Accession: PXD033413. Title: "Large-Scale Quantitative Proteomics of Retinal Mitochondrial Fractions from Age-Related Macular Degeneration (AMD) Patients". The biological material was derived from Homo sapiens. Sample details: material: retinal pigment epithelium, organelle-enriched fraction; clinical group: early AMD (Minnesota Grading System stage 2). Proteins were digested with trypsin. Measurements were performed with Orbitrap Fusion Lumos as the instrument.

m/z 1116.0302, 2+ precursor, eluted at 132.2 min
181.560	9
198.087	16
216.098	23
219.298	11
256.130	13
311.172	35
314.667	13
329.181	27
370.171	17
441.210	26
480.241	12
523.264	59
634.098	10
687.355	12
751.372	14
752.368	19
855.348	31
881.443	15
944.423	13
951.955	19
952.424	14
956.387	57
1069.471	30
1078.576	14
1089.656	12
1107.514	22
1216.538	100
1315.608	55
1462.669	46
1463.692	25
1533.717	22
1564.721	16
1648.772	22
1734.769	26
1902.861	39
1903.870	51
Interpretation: QSLPASNAFVFITGC[+57.0215]DSGFGR (99%)
Modified residues: carbamidomethylation on C15 | Formula: C98H147N27O31S | Calculated monoisotopic mass: 2230.0477 Da | Precursor mass error: -0.8 ppm | Share of listed intensity explained: 80% | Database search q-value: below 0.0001 | Protein: Retinol dehydrogenase 5 (RDH5, Q92781) | Residues: 22-42 | Taxon: Homo sapiens | Observed mass: 2230.046 Da
Annotated peaks:
198.087: b2-H2O
216.098: b2
256.130: internal PAS
311.172: b3-H2O
329.181: b3
370.171: internal PASN
441.210: internal PASNA
480.241: b5-NH3
523.264: y5
751.372: b8-H2O
752.368: b8-NH3
855.348: y8
951.955: y18++
956.387: y9
1069.471: y10
1107.514: prec-NH3++
1216.538: y11
1315.608: y12
1462.669: y13
1533.717: y14
1734.769: y16
1902.861: y18
1903.870: y18 M+1